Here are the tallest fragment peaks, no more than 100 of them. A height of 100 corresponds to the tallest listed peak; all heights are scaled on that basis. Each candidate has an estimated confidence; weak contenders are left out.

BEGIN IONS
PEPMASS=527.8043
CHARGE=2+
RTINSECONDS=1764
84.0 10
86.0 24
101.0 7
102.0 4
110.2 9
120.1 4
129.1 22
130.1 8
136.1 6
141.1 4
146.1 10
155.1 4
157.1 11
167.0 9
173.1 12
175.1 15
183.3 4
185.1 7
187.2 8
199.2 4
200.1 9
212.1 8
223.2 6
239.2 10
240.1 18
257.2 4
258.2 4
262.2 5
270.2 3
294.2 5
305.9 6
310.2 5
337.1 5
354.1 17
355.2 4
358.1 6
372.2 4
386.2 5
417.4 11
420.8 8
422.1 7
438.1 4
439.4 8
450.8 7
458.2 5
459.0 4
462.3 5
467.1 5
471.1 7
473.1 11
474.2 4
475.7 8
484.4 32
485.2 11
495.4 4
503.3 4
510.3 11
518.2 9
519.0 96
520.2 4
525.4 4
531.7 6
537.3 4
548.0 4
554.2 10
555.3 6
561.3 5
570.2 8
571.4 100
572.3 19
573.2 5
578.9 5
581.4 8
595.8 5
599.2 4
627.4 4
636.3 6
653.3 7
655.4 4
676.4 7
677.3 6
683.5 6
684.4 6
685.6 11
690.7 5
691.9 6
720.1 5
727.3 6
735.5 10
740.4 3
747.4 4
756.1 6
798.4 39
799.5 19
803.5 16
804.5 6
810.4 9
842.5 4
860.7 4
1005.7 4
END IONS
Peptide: QQNISPLVR
Confidence: 99%
Elemental formula: C45H79N15O14
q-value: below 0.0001
Taxon: Homo sapiens
Neutral mass: 1053.594 Da
Residues whose order the peaks leave open: P6-V8
Identified fragments: y1 175.1, y4 484.4, y5 571.4, y6 684.4, y7 798.4, y1-H2O 157.1, b2-H2O 239.2, b2-NH3 240.1, b3-NH3 354.1, b5-NH3 or y5-NH3 554.2, p-H2O++ 519.0, immonium L/I 86.0, b3-NH3 iso1 355.2, y4 iso1 485.2, y5 iso1 572.3, y7 iso1 799.5

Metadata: Biological source: Homo sapiens. The peptides come from proteins digested with trypsin. Recorded with HCD fragmentation (instrument: Orbitrap Eclipse). Low-resolution MS/MS; allow 0.5 m/z on fragment masses.